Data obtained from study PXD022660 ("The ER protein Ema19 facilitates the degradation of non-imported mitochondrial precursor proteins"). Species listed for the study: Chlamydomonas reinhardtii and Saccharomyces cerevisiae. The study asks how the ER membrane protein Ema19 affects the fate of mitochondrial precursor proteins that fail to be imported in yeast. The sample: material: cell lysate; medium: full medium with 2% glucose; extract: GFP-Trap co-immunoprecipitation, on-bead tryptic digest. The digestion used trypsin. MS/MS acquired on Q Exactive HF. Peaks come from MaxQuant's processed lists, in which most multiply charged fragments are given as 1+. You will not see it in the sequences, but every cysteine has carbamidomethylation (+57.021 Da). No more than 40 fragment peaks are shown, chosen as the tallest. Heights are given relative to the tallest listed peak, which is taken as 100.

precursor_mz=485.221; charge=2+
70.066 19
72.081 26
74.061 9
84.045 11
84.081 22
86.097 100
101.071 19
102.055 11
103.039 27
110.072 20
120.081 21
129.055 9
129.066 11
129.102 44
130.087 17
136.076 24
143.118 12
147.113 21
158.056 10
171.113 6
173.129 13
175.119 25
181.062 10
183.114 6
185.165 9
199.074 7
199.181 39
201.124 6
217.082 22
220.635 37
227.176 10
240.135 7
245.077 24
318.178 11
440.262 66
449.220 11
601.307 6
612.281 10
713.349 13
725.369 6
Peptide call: DELYMGNK (near certain)
Matched intensity: 43%; Bond coverage: 5 of 7; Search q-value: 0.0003; Source protein: NAD-dependent malic enzyme, mitochondrial (MAE1, P36013); Protein positions: 291-298; Protein's organism: Saccharomyces cerevisiae; Residues the ladder does not order: D1-E2, G6-N7
Annotation:
84.045  imm. E-H2O
84.081  imm. K-NH3
86.097  imm. L/I
102.055  imm. E
129.102  y1-H2O
130.087  y1-NH3
136.076  imm. Y
147.113  y1
217.082  a2
245.077  b2
318.178  y3
449.220  y4
612.281  y5
725.369  y6